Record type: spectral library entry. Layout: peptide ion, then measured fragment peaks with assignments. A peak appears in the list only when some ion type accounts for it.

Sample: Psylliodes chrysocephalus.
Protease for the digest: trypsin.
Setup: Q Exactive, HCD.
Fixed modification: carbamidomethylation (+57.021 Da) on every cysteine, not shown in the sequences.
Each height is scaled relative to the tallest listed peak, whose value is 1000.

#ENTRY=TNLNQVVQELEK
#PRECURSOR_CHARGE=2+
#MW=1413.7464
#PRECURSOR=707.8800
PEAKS
216.098=1000 "b2",
745.409=461 "y6",
844.478=315 "y7",
1086.578=297 "y9",
646.340=210 "y5",
972.534=200 "y8",
329.182=188 "b3",
129.102=181 "y1-18",
228.135=167 "internal-NL",
147.113=159 "y1",
1199.663=141 "y10",
389.240=136 "y3",
215.139=116 "internal-EL-28",
518.284=116 "y4",
276.156=102 "y2",
130.086=88 "y1-17",
200.140=88 "internal-NL-28",
243.109=87 "internal-NQ",
571.285=84 "b5",
426.198=82 "b4-17",
258.145=79 "y2-18",
554.255=78 "b5-17",
243.134=74 "internal-EL",
1069.544=72 "y9-17",
342.175=70 "internal-NLN",
312.156=68 "b3-17",
443.228=65 "b4",
653.319=61 "b6-17",
199.071=61 "b2-17",
955.517=61 "y8-17",
699.874=60 "p-17(2+) M+1",
699.366=58 "p-17(2+)",
357.178=58 "internal-VQE",
629.316=56 "y5-17",
101.071=55 "imm. Q",
628.328=51 "y5-18"
Confidence: firm, 99%

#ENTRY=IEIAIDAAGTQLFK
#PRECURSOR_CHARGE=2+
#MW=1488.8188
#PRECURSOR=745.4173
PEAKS
243.134=1000 "b2",
950.495=534 "y9",
215.139=371 "a2",
356.218=353 "b3",
1134.616=324 "y11",
427.255=304 "b4",
1063.580=302 "y10",
835.468=215 "y8",
693.394=208 "y6",
764.431=187 "y7",
1247.700=150 "y12",
185.128=149 "internal-IA",
314.171=141 "internal-EIA",
294.181=96 "y2",
157.134=77 "internal-IA-28",
407.266=65 "y3",
399.260=64 "a4",
147.113=63 "y1",
300.155=60 "internal-AID",
298.213=59 "internal-IAI",
636.375=52 "y5",
371.192=47 "internal-AIDA",
535.328=40 "y4",
413.240=37 "internal-IAID",
120.081=37 "imm. F",
287.136=35 "internal-GTQ",
129.102=33 "y1-18",
296.160=28 "internal-EIA-18",
130.086=27 "y1-17",
1376.743=22 "y13",
540.340=21 "b5",
932.481=18 "y9-18"
Confidence: firm, 99%

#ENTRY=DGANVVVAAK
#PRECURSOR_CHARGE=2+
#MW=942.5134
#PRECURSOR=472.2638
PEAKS
173.056=1000 "b2",
487.324=670 "y5",
388.255=420 "y4",
289.187=374 "y3",
147.113=331 "y1",
700.436=327 "y7",
244.093=298 "b3",
586.393=275 "y6",
218.150=254 "y2",
88.040=239 "a1",
129.102=203 "y1-18",
145.061=178 "a2",
72.081=166 "imm. V",
130.086=155 "y1-17",
358.135=151 "b4",
186.087=118 "internal-AN",
186.123=108 "internal-NV-28",
84.081=107 "imm. K-17",
457.206=99 "b5",
216.097=89 "a3",
244.166=85 "y5(2+)",
313.186=82 "internal-NVV",
214.119=79 "internal-NV",
270.180=78 "internal-VVA",
87.056=77 "imm. N",
226.082=77 "b3-18",
340.123=70 "b4-18",
243.108=57 "internal-GAN",
771.469=57 "y8",
341.108=56 "b4-17",
440.179=52 "b5-17",
429.210=51 "a5"
Confidence: firm, 99%

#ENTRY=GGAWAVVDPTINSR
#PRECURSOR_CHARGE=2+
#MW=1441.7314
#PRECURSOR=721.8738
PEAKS
687.378=1000 "y6",
159.092=574 "imm. W",
901.474=518 "y8",
1000.542=371 "y9",
443.203=331 "b5",
802.405=317 "y7",
1071.578=308 "y10",
415.208=192 "a5",
344.171=134 "a4",
258.123=132 "internal-AW",
372.167=129 "b4",
175.119=86 "y1",
613.349=64 "a7",
186.088=48 "b3",
357.191=44 "internal-WAV",
230.130=39 "internal-AW-28",
641.334=38 "b7",
376.191=35 "y3",
524.261=32 "b6-18",
171.112=26 "internal-AV",
329.158=26 "internal-AWA",
670.354=25 "y6-17"
Confidence: firm, 99%